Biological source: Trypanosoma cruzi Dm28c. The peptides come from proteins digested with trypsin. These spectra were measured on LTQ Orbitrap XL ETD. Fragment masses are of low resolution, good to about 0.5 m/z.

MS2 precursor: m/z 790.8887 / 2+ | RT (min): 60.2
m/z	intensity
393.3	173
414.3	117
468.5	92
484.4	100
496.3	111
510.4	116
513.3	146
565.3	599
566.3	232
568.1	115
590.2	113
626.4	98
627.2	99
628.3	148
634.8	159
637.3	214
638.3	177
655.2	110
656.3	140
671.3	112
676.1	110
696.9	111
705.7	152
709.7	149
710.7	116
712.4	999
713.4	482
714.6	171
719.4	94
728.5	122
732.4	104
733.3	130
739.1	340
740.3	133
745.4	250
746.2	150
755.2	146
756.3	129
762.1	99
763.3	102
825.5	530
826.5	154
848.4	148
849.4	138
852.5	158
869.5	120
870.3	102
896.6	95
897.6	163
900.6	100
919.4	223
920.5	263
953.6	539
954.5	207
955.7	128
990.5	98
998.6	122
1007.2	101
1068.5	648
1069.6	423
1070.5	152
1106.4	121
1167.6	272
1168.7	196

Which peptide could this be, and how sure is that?
LGNEVDGAIFGDAFR (very high)

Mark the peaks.
y6 (712.4), y10 (1068.5), y5 (565.3), y9 (953.6), y7 (825.5), y6 isotope (713.4), y10 isotope (1069.6), y11 (1167.6), y5 isotope (566.3), y9 isotope (954.5), y11 isotope (1168.7), y3 (393.3), b9-17 (852.5), y7 isotope (826.5), b6 (628.3), b5 (513.3), b10-18 (998.6), b9 (869.5), b4 (414.3), b5-17 (496.3), y8 (896.6)

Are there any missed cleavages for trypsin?
No site was missed.

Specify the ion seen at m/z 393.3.
The peak at m/z 393.3 belongs to y3, i.e. the last 3 residues (AFR), charge 1+.

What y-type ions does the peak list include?
y3, y5, y6, y7, y8, y9, y10 and y11.

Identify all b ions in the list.
b4, b5, b6 and b9.